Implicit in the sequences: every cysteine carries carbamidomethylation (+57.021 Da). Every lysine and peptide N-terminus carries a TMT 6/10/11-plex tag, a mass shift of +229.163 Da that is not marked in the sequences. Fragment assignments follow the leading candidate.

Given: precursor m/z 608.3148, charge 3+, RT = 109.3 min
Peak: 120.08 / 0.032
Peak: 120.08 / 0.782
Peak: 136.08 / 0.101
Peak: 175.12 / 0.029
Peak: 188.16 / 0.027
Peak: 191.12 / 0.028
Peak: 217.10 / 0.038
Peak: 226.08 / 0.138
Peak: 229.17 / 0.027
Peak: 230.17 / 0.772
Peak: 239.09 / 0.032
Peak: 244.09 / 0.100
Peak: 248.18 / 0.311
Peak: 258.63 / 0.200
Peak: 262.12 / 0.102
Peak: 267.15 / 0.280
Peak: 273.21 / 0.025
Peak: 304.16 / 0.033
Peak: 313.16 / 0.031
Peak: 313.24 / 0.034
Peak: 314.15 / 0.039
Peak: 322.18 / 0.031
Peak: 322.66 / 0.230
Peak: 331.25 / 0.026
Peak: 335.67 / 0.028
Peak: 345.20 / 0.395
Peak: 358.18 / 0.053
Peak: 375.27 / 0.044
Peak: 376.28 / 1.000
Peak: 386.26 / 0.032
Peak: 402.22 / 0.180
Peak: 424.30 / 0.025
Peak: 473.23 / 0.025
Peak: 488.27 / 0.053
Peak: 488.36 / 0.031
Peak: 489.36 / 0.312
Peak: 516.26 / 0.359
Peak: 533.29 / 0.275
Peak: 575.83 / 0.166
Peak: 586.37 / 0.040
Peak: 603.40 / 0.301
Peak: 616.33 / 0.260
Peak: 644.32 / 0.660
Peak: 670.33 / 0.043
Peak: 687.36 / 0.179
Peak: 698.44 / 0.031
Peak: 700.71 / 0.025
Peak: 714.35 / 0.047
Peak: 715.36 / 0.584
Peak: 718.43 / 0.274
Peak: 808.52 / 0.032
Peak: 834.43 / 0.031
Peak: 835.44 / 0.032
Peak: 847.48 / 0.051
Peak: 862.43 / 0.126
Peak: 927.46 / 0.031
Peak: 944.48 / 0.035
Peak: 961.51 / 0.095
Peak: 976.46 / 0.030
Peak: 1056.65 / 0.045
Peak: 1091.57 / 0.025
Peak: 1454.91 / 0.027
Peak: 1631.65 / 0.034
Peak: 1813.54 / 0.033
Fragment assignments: 376.28 (y1) | 489.36 (y2) | 603.40 (y3) | 718.43 (y4) | 847.48 (y5) | 961.51 (y6) | 345.20 (b1) | 402.22 (b2) | 516.26 (b3) | 644.32 (b4) | 715.36 (b5) | 862.43 (b6) | 976.46 (b7) | 586.37 (y3-NH3) | 944.48 (y6-NH3) | 1091.57 (y7-NH3) | 488.27 (a3) | 616.33 (a4) | 687.36 (a5) | 834.43 (a6) | 226.08 (int. NE-H2O) | 244.09 (int. NE) | 262.12 (int. FN) | 120.08 (F immonium) | 230.17 (cleaved tag) | 835.44 (a6 isotope)
Peptide call: N[Deamidated]GNQAFNEDNLK [0.99]
Mods: deamidation on N1; Elemental formula: C72[13C]8H125N19[15N]2O27; Theoretical neutral mass: 1821.9263 Da; Cleavages seen: 11 of 11; From protein: Ragulator complex protein LAMTOR2 (LAMTOR2, Q9Y2Q5); Species: Homo sapiens; Neutral mass: 1821.923 Da

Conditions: The sample under study is from Homo sapiens. Conditions of this sample: material: lung tissue; clinical group: never-smoker lung adenocarcinoma without EGFR or ALK alteration; extract: tryptic peptides, high-pH reversed-phase fraction, global proteome; fraction: 12. For digestion, trypsin was used. Acquisition: HCD on Q Exactive.